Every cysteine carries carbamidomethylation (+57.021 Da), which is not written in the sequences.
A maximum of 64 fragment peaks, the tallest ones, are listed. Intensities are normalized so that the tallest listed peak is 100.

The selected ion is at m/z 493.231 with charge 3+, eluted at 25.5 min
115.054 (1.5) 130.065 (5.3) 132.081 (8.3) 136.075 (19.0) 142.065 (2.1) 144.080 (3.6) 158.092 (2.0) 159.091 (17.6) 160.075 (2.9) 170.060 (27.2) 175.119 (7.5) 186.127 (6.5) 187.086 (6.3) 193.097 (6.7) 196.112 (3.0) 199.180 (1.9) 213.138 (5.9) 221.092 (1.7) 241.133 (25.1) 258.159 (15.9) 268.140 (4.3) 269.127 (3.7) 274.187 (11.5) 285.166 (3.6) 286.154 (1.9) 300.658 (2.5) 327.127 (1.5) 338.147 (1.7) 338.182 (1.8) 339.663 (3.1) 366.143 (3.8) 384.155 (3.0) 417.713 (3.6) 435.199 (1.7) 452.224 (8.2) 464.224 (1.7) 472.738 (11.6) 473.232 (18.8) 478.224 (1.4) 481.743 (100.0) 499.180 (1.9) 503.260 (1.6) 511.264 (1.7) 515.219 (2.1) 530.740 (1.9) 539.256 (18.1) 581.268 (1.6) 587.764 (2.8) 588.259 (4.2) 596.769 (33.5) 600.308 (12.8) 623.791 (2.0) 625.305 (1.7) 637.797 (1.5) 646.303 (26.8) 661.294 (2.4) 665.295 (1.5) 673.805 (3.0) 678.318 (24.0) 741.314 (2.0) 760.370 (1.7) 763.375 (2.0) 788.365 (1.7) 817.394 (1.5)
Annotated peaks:
- 175.119: y1+
- 338.182: y2+
- 452.224: y3+
- 581.268: y4+
- 678.318: y5+
- 339.663: y5++
- 417.713: y6++
- 481.743: y7++
- 539.256: y8++
- 596.769: y9++
- 646.303: y10++
- 286.154: b2+
- 158.092: y1-NH3+
- 435.199: y3-NH3+
- 661.294: y5-NH3+
- 817.394: y6-NH3+
- 472.738: y7-H2O++
- 473.232: y7-NH3++
- 530.740: y8-NH3++
- 587.764: y9-H2O++
- 588.259: y9-NH3++
- 258.159: a2+
- 285.166: QR internal
- 511.264: QRPE internal
- 515.219: DDQR internal
- 136.075: Imm-Y
- 159.091: Imm-W
Candidate: WVDDQRPENYR
Chance of being right: 0.99
Also possible: none in contention
Formula: C64H92N20O21 | Theoretical neutral mass: 1476.6746 Da | Cleavages seen: 10 of 10 | Protein: Cholinesterase (BCHE, P06276) | Protein positions: 404-414 | Stretches of unproven order: none

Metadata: The origin of the sample is Homo sapiens. Fragmentation used: HCD.